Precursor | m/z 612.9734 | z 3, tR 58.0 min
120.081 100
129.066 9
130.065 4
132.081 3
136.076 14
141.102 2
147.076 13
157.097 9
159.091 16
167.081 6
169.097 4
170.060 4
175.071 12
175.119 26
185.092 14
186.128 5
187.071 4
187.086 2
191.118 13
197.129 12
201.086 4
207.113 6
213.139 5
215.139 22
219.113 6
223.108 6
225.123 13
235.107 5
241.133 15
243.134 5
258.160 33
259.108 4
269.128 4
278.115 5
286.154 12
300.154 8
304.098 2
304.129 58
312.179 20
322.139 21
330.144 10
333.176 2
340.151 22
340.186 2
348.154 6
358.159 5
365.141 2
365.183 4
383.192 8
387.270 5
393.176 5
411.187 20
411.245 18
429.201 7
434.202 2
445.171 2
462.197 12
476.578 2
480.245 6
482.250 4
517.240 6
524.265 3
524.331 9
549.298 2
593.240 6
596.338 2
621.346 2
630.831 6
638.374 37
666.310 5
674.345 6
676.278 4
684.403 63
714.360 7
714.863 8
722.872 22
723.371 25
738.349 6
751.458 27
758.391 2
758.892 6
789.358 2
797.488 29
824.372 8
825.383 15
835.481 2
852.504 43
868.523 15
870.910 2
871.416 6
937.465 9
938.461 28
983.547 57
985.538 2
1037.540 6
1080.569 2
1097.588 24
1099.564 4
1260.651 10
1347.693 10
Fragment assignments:
| m/z | ion |
|---|---|
| 120.081 | F immonium |
| 136.076 | Y immonium |
| 141.102 | internal AP-CO |
| 147.076 | a(2) |
| 157.097 | internal PS-CO |
| 167.081 | internal PS-H2O |
| 169.097 | internal AP |
| 175.071 | b(2) |
| 175.119 | y(1) |
| 185.092 | internal PS |
| 191.118 | internal FA-CO |
| 197.129 | internal TI-H2O |
| 207.113 | internal SF-CO |
| 215.139 | internal TI |
| 219.113 | internal FA |
| 235.107 | internal SF |
| 278.115 | internal YN |
| 304.129 | b(3)-H2O |
| 312.179 | y(2) |
| 322.139 | b(3) |
| 330.144 | internal PSY-H2O |
| 348.154 | internal PSY |
| 365.141 | internal SYN |
| 365.183 | a(4) |
| 393.176 | b(4) |
| 411.245 | y(3) |
| 462.197 | internal PSYN |
| 524.331 | y(4) |
| 549.298 | y(9)++ |
| 593.240 | internal PSYNM |
| 621.346 | y(5)-NH3 |
| 630.831 | y(10)++ |
| 638.374 | y(5) |
| 674.345 | y(11)++ |
| 714.360 | y(12)-NH3++ |
| 714.863 | y(12)-NH3++ 13C |
| 722.872 | y(12)++ |
| 723.371 | y(12)++ 13C |
| 751.458 | y(6) |
| 758.391 | y(13)++ |
| 835.481 | y(7)-NH3 |
| 852.504 | y(7) |
| 983.547 | y(8) |
| 1080.569 | y(9)-NH3 |
| 1097.588 | y(9) |
| 1260.651 | y(10) |
| 1347.693 | y(11) |
Plausible peptides:
1. SSFAPSYNMTINLVHR (99%)
PTMs: none
Molecular formula: C81H125N23O24S
Calculated mass: 1835.8989 Da
Explained intensity: 61%
Bond coverage: 14 of 15
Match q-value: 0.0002
Source protein: Probable helicase HelY (helY, P9WMR1)
Residues: 449-464
Taxon: Mycobacterium tuberculosis
Measured neutral mass: 1835.898 Da
Probably mixed in: ELDALAPELVR (2+, m/z 613.34): b(2) 243.134, b(3) 358.159, y(3) 387.270, b(4) 429.201, y(6) 684.403, y(7) 797.488, y(8) 868.523

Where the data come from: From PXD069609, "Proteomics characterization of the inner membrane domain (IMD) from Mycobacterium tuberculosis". Biological source: Mycobacterium tuberculosis TBR27. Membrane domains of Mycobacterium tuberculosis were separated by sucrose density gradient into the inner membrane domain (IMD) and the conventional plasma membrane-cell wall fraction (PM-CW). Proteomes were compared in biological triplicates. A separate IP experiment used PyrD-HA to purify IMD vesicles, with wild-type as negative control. Proteins were proteolysed with trypsin. Acquired on Q Exactive.